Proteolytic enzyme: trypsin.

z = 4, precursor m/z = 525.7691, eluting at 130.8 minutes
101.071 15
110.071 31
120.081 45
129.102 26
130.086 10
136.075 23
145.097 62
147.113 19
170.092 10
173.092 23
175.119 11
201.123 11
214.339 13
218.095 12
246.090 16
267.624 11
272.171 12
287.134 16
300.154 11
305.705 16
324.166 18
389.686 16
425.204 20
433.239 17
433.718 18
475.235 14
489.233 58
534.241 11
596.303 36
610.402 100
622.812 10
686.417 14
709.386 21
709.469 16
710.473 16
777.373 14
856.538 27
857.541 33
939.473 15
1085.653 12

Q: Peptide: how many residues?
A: The peptide has 19 residues.

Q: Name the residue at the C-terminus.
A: K, lysine.

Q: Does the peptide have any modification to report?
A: None.

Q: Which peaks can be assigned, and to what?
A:
147.113,y1 +K
433.239,y4 +TNA
596.303,y5 +Y
709.386,y6 +L
939.473,y8 +TE
534.241,b5
267.624,b5++
324.166,b6++ +L
389.686,b7++ +M
425.204,b8++ +A
489.233,b9++ +Q
129.102,y1-H2O
130.086,y1-NH3
201.123,y2-NH3
622.812,b12-H2O++
101.071,immonium Q
110.071,immonium H
136.075,immonium Y

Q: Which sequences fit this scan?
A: HSTAHLMAQAITELYTNAK
Estimated confidence: almost certain, 99%
Close rivals: none in contention
Another precursor seems to contribute: TANMADIFVPLKPR (3+, m/z 524.96): b2 173.092, y1 175.119, y2 272.171, b3 287.134, y5 610.402, y6 709.469, y7 856.538